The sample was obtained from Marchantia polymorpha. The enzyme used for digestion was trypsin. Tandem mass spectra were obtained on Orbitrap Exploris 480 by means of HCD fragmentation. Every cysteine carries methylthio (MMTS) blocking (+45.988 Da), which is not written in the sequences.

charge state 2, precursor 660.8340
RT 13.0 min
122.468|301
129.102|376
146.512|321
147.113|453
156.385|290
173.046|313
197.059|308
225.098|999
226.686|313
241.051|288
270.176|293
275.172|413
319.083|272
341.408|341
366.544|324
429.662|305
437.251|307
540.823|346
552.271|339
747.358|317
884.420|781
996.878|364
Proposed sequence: HSVLHDQQTGAK
ID confidence: 99%
Other contenders: nothing close
Modified residues: none
Chemical formula: C55H89N19O19
Mass error: -3.6 ppm
Explained intensity: 48%
Bonds covered: 6 of 11
Taxon: Marchantia polymorpha
Interpreted peaks:
122.468|301 "?"
129.102|376 "y1-H2O"
146.512|321 "?"
147.113|453 "y1"
156.385|290 "?"
173.046|313 "?"
197.059|308 "?"
225.098|999 "b2"
226.686|313 "?"
241.051|288 "?"
270.176|293 "?"
275.172|413 "y3"
319.083|272 "?"
341.408|341 "?"
366.544|324 "?"
429.662|305 "?"
437.251|307 "b4"
540.823|346 "?"
552.271|339 "b10++"
747.358|317 "y7"
884.420|781 "y8"
996.878|364 "?"